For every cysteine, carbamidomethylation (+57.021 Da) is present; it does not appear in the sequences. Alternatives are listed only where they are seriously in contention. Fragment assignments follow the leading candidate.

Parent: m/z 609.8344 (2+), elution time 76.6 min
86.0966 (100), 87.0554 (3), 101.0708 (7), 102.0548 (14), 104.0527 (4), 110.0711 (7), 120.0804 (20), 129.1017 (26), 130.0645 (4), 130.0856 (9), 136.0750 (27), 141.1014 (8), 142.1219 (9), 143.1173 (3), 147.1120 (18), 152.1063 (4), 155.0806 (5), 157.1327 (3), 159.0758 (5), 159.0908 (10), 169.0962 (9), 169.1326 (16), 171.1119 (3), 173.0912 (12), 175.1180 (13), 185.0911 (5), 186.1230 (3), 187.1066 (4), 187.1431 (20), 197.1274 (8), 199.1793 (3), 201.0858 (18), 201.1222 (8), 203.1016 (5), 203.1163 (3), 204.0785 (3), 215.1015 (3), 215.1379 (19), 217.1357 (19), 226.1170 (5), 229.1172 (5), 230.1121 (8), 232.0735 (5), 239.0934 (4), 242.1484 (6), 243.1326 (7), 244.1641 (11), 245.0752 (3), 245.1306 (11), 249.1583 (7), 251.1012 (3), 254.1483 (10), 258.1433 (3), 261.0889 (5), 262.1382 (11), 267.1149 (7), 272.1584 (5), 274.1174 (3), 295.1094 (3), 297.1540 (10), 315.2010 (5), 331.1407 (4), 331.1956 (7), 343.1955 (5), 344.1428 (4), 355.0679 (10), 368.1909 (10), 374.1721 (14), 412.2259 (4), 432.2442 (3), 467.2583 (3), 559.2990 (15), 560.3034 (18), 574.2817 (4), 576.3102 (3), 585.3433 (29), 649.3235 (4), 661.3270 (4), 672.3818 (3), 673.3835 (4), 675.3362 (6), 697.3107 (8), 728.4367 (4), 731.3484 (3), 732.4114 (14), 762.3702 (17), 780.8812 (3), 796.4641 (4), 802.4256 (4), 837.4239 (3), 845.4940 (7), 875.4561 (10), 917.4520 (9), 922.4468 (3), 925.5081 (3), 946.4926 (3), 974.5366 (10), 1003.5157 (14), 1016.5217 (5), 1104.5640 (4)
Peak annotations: y(1) +K at 147.1120; y(2) +P at 244.1641; y(3) +S at 331.1956; y(4) +T at 432.2442; y(6) +GW at 675.3362; y(7) +S at 762.3702; y(8) +L at 875.4561; y(9) +A at 946.4926; y(10) +G at 1003.5157; y(11) +T at 1104.5640; b(2) +LT at 215.1379; b(3) +G at 272.1584; b(4) +A at 343.1955; y(1)-H2O at 129.1017; y(1)-NH3 at 130.0856; b(2)-H2O at 197.1274; b(3)-H2O at 254.1483; a(2) at 187.1431; a(4) at 315.2010; internal-TGA at 230.1121; internal-GAL at 242.1484; internal-LSG at 258.1433; internal-SGW at 331.1407; immonium L/I at 86.0966; immonium W at 159.0908
Possible sequences:
1. LTGALSGWTSPK selected as M+1 (0.90)
Modified residues: none; Calculated monoisotopic mass: 1216.6452 Da; Bond coverage: 10 of 11; Neutral mass: 1217.654 Da (M+1 peak); Residues whose order the peaks leave open: G7-W8
Further peaks fit a co-eluting peptide: LMELFPANKR (2+), giving y(1) at 175.1180; b(2) at 245.1306; b(3) at 374.1721; y(5) at 585.3433; y(6) at 732.4114; y(7) at 845.4940; y(8) at 974.5366

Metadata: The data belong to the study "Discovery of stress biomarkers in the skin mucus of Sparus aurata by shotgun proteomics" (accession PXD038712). The sample was prepared from Sparus aurata. The digesting enzyme was trypsin. Instrument for these spectra: Q Exactive.